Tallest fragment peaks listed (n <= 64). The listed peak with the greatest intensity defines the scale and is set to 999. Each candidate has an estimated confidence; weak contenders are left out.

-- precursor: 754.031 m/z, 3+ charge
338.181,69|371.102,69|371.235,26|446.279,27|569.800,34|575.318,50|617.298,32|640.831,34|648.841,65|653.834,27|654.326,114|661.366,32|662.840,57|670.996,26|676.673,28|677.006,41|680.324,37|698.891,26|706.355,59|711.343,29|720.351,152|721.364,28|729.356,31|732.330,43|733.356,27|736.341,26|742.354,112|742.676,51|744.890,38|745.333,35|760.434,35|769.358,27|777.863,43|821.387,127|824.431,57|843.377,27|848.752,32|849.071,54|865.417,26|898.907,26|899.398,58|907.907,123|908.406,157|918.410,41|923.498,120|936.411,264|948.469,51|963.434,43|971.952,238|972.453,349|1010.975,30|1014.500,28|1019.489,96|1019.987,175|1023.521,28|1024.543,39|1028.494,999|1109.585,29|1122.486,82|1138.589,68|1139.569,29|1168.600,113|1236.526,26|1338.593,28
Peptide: YPIEHGIITNWDDMEKIW - near certain
Modifications: none
Matched intensity: 72%
Cleavages seen: 10 of 17
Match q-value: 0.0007
Observed mass: 2259.071 Da
Cleavage: one end was not made by the enzyme
Assigned peaks:
446.28 → y3+ +KIW
575.32 → y4+ +E
706.36 → y5+ +M
821.39 → y6+ +D
936.41 → y7+ +D
1122.49 → y8+ +W
1236.53 → y9+ +N
923.50 → b8+
1024.54 → b9+ +T
1138.59 → b10+ +N
569.80 → b10++
662.84 → b11++ +W
720.35 → b12++ +D
777.86 → b13++ +D
843.38 → b14++ +M
907.91 → b15++ +E
971.95 → b16++ +K
1028.49 → b17++ +I
918.41 → y7-H2O+
653.83 → b11-H2O++
654.33 → b11-NH3++
711.34 → b12-H2O++
769.36 → b13-NH3++
898.91 → b15-H2O++
899.40 → b15-NH3++
963.43 → b16-NH3++
1019.49 → b17-H2O++
1019.99 → b17-NH3++
908.41 → b15++ iso1
972.45 → b16++ iso1

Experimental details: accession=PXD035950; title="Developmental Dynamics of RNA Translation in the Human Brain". Organism: Homo sapiens. Experimental condition: material: cerebral cortex; time: adult. Protease for the digest: trypsin. Note that the data were acquired on LTQ Orbitrap Velos with CID fragmentation.